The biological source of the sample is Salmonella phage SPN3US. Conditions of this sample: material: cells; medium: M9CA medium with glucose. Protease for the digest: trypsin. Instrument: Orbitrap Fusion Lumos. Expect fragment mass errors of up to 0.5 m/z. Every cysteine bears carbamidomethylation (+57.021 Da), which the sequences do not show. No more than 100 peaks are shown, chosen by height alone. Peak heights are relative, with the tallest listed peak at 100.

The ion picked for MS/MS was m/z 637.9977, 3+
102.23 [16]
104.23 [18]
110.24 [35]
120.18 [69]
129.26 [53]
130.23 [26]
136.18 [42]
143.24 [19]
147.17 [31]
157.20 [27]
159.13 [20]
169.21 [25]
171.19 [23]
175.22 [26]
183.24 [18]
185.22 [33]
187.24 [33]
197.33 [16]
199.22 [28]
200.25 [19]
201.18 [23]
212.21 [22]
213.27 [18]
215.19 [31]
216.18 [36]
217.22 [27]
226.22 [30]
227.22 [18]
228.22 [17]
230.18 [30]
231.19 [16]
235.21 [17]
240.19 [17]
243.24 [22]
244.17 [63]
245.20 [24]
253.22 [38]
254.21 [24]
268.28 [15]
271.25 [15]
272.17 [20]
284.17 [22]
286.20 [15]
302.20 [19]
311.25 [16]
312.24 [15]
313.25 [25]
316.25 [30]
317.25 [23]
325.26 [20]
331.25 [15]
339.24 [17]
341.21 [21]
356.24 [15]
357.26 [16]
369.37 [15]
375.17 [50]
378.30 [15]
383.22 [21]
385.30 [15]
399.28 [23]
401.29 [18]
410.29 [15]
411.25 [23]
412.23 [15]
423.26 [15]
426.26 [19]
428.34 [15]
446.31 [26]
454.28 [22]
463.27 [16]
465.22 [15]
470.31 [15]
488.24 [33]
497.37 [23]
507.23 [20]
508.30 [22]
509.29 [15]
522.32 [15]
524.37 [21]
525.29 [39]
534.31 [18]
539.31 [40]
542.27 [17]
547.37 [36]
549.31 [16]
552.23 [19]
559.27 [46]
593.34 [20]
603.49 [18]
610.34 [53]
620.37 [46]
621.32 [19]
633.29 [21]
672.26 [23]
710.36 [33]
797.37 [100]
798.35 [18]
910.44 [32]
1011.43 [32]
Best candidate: NEMLAITQTLSYTEAVK
Assignment confidence: near certain
Other candidates: nothing close
Modified residues: none
Error: +2.8 ppm
Backbone bonds with an ion: 13 of 16
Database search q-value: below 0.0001
Protein: Putative major capsid protein (SPN3US_0075, G5DEG8)
Organism: Salmonella phage
Peak assignments: 136.18 = Imm-Y | 147.17 = y1 | 216.18 = a2 | 244.17 = b2 | 317.25 = y3 | 375.17 = b3 | 446.31 = y4 | 488.24 = b4 | 542.27 = b5-NH3 | 547.37 = y5 | 559.27 = b5 | 672.26 = b6 | 710.36 = y6 | 797.37 = y7 | 910.44 = y8 | 1011.43 = y9